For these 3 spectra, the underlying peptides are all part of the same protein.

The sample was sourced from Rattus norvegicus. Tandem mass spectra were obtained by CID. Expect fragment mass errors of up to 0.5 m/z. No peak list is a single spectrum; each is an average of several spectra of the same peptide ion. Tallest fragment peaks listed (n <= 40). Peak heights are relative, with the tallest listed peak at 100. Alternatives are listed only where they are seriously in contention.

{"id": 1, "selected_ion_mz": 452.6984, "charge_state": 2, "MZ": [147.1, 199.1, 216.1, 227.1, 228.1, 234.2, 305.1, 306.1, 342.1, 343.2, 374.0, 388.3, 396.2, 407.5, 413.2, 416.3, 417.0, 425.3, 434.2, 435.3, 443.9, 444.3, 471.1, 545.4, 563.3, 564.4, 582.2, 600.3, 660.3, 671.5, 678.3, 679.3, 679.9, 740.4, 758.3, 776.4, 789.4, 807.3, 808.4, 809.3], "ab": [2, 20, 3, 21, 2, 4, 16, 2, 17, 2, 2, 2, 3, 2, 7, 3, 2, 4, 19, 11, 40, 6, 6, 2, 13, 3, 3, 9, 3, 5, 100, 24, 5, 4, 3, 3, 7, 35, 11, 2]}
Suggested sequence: PEDEEASK
Est. probability: 99%
Matched peaks: y1 at 147.1, a2 at 199.1, y2-H2O at 216.1, b2 at 227.1, y2 at 234.2, y3 at 305.1, b3 at 342.1, y4-H2O at 416.3, y4 at 434.2, precursor-H2O²⁺ at 443.9, b4 at 471.1, y5 at 563.3, y5 iso1 at 564.4, b5-H2O at 582.2, b5 at 600.3, y6-H2O at 660.3, y6 at 678.3, y6 iso1 at 679.3, b7-H2O at 740.4, b7 at 758.3, y7-H2O at 789.4, y7 at 807.3, y7 iso1 at 808.4

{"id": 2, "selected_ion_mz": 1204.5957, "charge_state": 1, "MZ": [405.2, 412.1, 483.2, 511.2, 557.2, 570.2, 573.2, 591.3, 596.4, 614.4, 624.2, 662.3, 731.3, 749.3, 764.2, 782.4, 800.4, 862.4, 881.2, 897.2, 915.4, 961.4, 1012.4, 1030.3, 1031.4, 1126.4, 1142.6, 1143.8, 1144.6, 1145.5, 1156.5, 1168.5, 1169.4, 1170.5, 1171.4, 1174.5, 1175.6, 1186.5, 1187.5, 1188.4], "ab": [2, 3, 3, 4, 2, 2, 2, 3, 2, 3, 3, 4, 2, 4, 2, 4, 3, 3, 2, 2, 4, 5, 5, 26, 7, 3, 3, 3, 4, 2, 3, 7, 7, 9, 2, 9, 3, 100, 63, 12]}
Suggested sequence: WGVISASVDDR
Est. probability: 98%
Matched peaks: y6 at 662.3, y7 at 749.3, b8-H2O at 782.4, y8 at 862.4, b10-H2O at 1012.4, b10 at 1030.3, b10 iso1 at 1031.4, precursor-H2O at 1186.5

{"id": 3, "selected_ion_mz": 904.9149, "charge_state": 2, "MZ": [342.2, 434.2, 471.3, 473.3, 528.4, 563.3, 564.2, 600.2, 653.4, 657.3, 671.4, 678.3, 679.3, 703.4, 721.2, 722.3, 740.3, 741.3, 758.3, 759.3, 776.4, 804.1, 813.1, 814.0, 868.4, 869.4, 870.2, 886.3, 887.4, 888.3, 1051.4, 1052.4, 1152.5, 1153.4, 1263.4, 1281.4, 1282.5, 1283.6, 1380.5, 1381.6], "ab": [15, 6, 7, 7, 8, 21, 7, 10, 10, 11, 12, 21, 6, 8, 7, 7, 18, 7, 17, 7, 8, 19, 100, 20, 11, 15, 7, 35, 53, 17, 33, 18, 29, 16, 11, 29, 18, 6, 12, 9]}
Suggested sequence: PSPFVETFPEDEEASK
Est. probability: 99%
Matched peaks: y4 at 434.2, b5 at 528.4, y5 at 563.3, y5 iso1 at 564.2, b6 at 657.3, y6 at 678.3, y6 iso1 at 679.3, b7-H2O at 740.3, b7 at 758.3, b7 iso1 at 759.3, y14²⁺ at 813.1, y8-H2O at 886.3, b8-H2O at 887.4, b8-H2O iso1 at 888.3, y9 at 1051.4, y9 iso1 at 1052.4, y10 at 1152.5, y10 iso1 at 1153.4, y11 at 1281.4, y11 iso1 at 1282.5, y12 at 1380.5, y12 iso1 at 1381.6

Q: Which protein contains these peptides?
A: Glutamate--cysteine ligase catalytic subunit (Gclc, P19468).

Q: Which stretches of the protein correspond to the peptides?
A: PSPFVETFPEDEEASK (214-229), PEDEEASK (222-229), WGVISASVDDR (297-307).

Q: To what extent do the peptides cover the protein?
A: 27 out of 637 residues (4%).